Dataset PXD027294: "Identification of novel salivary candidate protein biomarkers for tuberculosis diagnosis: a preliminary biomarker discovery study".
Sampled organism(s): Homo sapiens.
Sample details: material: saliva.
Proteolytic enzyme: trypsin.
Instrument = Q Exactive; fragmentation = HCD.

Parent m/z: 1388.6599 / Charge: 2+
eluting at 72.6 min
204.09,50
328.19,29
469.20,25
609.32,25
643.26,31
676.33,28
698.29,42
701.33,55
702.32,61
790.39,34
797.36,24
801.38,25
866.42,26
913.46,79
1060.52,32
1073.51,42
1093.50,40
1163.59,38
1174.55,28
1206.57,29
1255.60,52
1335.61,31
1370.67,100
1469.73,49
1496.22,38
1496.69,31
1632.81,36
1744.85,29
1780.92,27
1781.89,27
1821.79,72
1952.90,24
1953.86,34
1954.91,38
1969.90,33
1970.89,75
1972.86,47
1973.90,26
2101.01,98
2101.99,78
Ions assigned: b3 328.19; b6 676.33; y10 1255.60; y12 1469.73; y13 1632.81; y14-NH3 1744.85; y17 2101.01
First choice: VVESNFPNQEYTLGSEFQFYLHK
Match confidence: 60%